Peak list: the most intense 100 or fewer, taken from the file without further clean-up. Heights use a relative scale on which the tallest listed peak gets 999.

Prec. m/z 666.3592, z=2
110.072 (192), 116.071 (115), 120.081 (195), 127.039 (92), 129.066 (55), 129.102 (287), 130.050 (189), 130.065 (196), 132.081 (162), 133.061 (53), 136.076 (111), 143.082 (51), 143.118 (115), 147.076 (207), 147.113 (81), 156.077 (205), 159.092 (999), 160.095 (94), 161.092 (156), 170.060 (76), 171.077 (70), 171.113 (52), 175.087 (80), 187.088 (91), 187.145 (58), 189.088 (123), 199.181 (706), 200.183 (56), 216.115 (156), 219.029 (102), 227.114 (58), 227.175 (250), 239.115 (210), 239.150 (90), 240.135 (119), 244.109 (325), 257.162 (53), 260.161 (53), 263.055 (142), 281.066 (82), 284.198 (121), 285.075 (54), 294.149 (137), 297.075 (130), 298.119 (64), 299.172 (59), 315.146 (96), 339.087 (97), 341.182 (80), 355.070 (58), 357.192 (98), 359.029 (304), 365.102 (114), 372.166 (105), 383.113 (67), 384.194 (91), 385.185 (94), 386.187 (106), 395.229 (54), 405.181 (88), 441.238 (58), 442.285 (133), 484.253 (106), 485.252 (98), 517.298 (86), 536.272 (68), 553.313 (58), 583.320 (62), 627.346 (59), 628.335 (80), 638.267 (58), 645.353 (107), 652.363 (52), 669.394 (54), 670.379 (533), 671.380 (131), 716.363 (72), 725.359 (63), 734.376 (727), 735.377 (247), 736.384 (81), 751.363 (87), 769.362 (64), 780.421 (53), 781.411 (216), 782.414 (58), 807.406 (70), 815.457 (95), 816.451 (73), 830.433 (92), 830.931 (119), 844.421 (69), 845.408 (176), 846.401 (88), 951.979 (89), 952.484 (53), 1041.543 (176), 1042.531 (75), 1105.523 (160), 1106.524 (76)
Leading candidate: LLGWQPTIEM[+15.9949]K
Match probability: 99%
Molecular formula: C61H98N14O17S | Error: +6.3 ppm | Backbone bonds with an ion: 6 of 10 | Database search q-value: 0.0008 | Precursor neutral mass: 1330.704 Da | Residues whose order the peaks leave open: W4-Q5, P6-T7, I8-E9
Marked peaks:
129.102 y1-H2O
147.113 y1
159.092 immonium W
160.095 immonium W isotope
199.181 a2
200.183 a2 isotope
227.175 b2
284.198 b3
294.149 y2
357.192 internal LGW
372.166 internal GWQ
405.181 y3-H2O
485.252 internal LGWQ
536.272 y4
670.379 y6-CH4SO
671.380 y6-CH4SO isotope
716.363 y6-H2O
734.376 y6
735.377 y6 isotope
736.384 y6 2nd isotope
844.421 y7-H2O
845.408 y7-NH3
1041.543 y9-CH4SO
1105.523 y9
1106.524 y9 isotope

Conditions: The proteins underwent trypsin digestion. Spectra were acquired by HCD fragmentation; the instrument was Q Exactive.